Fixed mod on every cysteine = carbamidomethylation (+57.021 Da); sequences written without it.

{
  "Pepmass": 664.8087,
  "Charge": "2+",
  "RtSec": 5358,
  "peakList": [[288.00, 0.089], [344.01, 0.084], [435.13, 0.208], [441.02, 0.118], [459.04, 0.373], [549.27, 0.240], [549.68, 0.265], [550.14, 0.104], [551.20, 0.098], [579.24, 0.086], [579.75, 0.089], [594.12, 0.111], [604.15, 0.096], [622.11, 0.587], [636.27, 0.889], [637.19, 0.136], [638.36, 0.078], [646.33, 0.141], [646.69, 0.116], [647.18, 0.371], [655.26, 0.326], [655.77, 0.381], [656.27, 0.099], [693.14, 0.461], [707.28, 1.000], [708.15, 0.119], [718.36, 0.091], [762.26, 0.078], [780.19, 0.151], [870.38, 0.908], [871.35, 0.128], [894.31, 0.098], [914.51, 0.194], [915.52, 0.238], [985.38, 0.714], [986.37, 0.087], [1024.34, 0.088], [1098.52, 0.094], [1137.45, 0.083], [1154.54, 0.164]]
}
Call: N[Deamidated]DLDYASNFLR
Confidence: high
Alternatives: none close
Formula: C58H85N15O21; Monoisotopic mass: 1327.6044 Da; Precursor mass error: -1.2 ppm
Explained peaks: y6 = 707.28 | y7 = 870.38 | y5 = 636.27 | y8 = 985.38 | b5 = 622.11 | b6 = 693.14 | precursor-H2O²⁺ = 655.77 | b4 = 459.04 | y9²⁺ = 549.68 | y4 = 549.27 | y3 = 435.13 | b10 = 1154.54 | b7 = 780.19 | y5 isotope = 637.19 | y7 isotope = 871.35 | y6 isotope = 708.15 | b4-H2O = 441.02 | a5 = 594.12 | b8 = 894.31 | b5-H2O = 604.15 | y9 = 1098.52 | y2 = 288.00 | b9-NH3 = 1024.34 | y8 isotope = 986.37 | b3 = 344.01 | b10-NH3 = 1137.45 | b7-H2O = 762.26

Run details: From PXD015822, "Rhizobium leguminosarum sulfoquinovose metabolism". The specimen is from Rhizobium cf. leguminosarum. Recorded for this sample: material: whole cell lysate; treatment: sulfoquinovose. Peptides were generated by digestion with trypsin. The measurements used LTQ Orbitrap Elite as the mass spectrometer and CID for fragmentation. Fragment m/z values are accurate only to about 0.5.